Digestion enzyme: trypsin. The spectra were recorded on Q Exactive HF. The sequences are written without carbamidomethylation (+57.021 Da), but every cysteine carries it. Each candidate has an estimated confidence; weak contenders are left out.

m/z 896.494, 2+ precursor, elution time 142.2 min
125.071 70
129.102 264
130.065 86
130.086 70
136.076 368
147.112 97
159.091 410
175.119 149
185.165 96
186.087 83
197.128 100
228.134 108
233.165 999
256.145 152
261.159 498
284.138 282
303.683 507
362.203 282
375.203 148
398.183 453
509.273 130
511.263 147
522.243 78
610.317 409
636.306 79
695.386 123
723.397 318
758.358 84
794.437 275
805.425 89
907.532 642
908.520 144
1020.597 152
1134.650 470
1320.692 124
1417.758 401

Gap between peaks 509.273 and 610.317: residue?
It works out to 101.044, which fits threonine (T) (residue mass 101.048).

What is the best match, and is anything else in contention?
FINPWNILAITFTNK - 98%

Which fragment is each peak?
129.102 (y1-18), 130.086 (y1-17), 147.112 (y1), 159.091 (Imm-W), 228.134 (int IN), 233.165 (a2), 256.145 (int PW-28), 261.159 (b2), 284.138 (int PW), 362.203 (y3), 375.203 (b3), 398.183 (int NPW), 509.273 (y4), 511.263 (int INPW), 610.317 (y5), 695.386 (int PWNILA), 723.397 (y6), 794.437 (y7), 907.532 (y8), 1020.597 (y9), 1134.650 (y10), 1417.758 (y12)

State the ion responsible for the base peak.
m/z 233.165 = a2; the first 2 residues (FI), charge 1+, minus CO.